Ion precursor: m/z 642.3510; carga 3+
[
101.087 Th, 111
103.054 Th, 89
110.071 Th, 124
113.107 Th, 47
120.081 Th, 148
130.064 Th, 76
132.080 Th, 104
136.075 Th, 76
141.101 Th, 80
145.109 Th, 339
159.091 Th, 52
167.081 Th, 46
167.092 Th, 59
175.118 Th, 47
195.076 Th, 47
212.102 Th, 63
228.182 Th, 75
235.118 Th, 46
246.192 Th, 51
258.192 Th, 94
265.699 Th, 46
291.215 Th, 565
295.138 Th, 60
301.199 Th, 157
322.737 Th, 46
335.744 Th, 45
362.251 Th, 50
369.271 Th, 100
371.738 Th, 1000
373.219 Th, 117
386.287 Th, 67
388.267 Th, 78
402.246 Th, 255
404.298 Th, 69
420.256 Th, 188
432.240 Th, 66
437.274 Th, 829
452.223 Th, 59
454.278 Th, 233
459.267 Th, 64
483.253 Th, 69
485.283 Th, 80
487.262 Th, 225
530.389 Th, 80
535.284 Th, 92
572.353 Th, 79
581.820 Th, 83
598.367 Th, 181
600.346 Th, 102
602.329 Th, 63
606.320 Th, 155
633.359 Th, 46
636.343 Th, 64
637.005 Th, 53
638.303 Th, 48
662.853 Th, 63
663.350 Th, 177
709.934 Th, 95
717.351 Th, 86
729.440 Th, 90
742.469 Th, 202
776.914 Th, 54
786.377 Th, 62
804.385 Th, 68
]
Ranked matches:
1. (+144.10)-LDNIYSSDK(+144.10)FYK(+144.10) (0.99)
Modified residues: an iTRAQ 4-plex tag on the N-terminus, an iTRAQ 4-plex tag on K9 and an iTRAQ 4-plex tag on K12
Chemical formula: C81[13C]9H137N18[15N]3O25
Theoretical neutral mass: 1924.0307 Da
Error: +0.2 ppm
Share of listed intensity explained: 40%
Source protein: Apolipoprotein B-100 (APOB, P04114)
Residues: 1770-1781
Precursor neutral mass: 1924.031 Da
Marked peaks: 120.081 is imm. F | 136.075 is imm. Y | 145.109 is whole tag | 258.192 is b1 | 291.215 is y1 | 373.219 is b2 | 437.274 is y4(2+) | 454.278 is y2 | 459.267 is a3 | 487.262 is b3 | 572.353 is a4 | 581.820 is y7(2+) | 600.346 is b4 | 636.343 is prec-18(3+) | 662.853 is b9(2+) | 663.350 is y8(2+) | 776.914 is y10(2+)

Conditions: The sample was sourced from Homo sapiens. The sample: material: brain vessel tissue; groups in itraq mix: control and three intracranial aneurysm subgroups (pooled). Peptides were generated by digestion with trypsin. MS instrument: LTQ Orbitrap | fragmentation: HCD.